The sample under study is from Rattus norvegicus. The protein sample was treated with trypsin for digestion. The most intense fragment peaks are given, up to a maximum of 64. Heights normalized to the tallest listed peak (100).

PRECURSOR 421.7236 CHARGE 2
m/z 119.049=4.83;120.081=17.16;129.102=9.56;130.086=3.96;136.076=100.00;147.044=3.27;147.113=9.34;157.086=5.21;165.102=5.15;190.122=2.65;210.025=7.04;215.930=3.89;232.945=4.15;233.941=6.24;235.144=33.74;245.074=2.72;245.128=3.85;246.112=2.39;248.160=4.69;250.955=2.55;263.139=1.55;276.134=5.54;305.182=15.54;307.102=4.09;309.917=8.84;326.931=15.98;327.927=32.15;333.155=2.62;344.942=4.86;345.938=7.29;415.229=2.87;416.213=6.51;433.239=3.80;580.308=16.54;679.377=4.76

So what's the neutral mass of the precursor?
841.433 Da; that is (m/z − 1.00728) times 2.

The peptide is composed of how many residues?
Residue count: 7.

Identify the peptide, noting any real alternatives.
YVFQGTK (prob. 99%)

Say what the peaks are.
Imm-F = 120.081, y1-H2O = 129.102, y1-NH3 = 130.086, Imm-Y = 136.076, y1 = 147.113, a2 = 235.144, b2-H2O = 245.128, y2 = 248.160, b2 = 263.139, internal-FQ = 276.134, y3 = 305.182, internal-FQG = 333.155, y4-H2O = 415.229, y4-NH3 = 416.213, y4 = 433.239, y5 = 580.308, y6 = 679.377

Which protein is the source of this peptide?
Meprin A subunit alpha (Mep1a, Q64230), residues 404 to 410.